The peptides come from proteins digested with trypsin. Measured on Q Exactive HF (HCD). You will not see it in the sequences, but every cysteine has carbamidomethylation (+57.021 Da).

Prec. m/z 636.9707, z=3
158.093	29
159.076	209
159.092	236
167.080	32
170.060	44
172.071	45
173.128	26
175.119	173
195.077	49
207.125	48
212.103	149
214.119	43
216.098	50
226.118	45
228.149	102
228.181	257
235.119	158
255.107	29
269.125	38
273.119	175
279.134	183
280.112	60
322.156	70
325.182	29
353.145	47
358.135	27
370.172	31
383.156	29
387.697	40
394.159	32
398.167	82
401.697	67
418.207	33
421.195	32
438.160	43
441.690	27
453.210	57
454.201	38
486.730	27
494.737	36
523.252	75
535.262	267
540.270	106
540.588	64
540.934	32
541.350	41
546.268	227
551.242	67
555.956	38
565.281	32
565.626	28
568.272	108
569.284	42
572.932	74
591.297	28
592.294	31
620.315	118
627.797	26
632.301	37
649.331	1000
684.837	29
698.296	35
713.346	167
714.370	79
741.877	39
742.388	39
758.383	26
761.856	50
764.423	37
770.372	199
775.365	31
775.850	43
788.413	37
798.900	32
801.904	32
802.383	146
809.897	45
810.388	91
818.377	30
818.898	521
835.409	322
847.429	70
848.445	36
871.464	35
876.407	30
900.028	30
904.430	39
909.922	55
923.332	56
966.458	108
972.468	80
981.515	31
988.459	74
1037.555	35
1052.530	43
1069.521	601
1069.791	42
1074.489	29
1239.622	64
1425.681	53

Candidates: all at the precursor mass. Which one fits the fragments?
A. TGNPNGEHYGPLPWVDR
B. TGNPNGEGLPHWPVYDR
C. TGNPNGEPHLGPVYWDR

Option B, TGNPNGEGLPHWPVYDR.

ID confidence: very high
Assigned peaks: 158.093 y1-17 | 159.076 b2 | 159.092 Imm-W | 172.071 internal-GN | 175.119 y1 | 207.125 internal-PH-28 | 212.103 internal-NP | 235.119 internal-PH | 255.107 b3-18 | 269.125 internal-GNP | 273.119 b3 | 353.145 b4-17 | 358.135 internal-NGEG | 370.172 b4 | 398.167 internal-PNGE | 418.207 y6^2+ | 421.195 internal-PHW | 453.210 y3 | 535.262 y8^2+ | 546.268 y14^3+ | 568.272 internal-PNGEGL | 620.315 y10^2+ | 632.301 y5-17 | 649.331 y5 | 684.837 y11^2+ | 713.346 y12^2+ | 761.856 y13-17^2+ | 770.372 y13^2+ | 809.897 y14-18^2+ | 810.388 b15^2+ | 818.377 y6-17 | 818.898 y14^2+ | 835.409 y6 | 904.430 y16^2+ | 972.468 y7 | 1069.521 y8 | 1074.489 b11 | 1239.622 y10 | 1425.681 y12